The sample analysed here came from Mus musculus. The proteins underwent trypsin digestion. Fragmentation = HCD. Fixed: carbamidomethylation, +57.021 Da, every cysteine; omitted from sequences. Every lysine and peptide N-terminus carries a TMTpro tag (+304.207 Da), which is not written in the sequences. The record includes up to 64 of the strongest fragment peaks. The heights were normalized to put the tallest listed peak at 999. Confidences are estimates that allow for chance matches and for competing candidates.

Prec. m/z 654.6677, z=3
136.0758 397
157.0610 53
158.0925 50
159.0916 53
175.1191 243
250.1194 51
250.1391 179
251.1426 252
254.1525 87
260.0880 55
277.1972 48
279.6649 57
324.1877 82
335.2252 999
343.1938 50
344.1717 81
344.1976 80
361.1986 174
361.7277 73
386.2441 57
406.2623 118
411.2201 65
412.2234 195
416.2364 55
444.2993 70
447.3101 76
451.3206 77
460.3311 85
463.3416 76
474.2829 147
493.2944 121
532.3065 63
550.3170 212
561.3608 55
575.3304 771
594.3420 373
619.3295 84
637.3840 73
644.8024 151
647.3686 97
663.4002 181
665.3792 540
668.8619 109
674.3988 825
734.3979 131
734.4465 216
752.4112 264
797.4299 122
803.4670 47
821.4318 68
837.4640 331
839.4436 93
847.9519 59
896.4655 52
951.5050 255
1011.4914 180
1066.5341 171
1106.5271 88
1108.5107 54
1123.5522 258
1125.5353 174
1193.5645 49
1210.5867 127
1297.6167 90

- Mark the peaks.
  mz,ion
175.1191,y1+
361.1986,y2+
474.2829,y3+
575.3304,y4+
674.3988,y5+
837.4640,y6+
951.5050,y7+
1066.5341,y8+
1123.5522,y9+
1210.5867,y10+
1297.6167,y11+
406.2623,b1+
493.2944,b2+
594.3420,b3+
665.3792,b4+
752.4112,b5+
839.4436,b6+
896.4655,b7+
1011.4914,b8+
1125.5353,b9+
158.0925,y1-NH3+
344.1717,y2-NH3+
1106.5271,y9-NH3+
1193.5645,y10-NH3+
647.3686,b4-H2O+
734.3979,b5-H2O+
821.4318,b6-H2O+
1108.5107,b9-NH3+
637.3840,a4+
260.0880,internal SGD
136.0758,imm(Y)
159.0916,imm(W)

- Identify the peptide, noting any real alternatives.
  TSTASSGDNYVTLWR - very high, 99%

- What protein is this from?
  Protein furry homolog (Fry, E9Q8I9), residues 902 to 916.

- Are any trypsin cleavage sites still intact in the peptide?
  Missed sites: 0.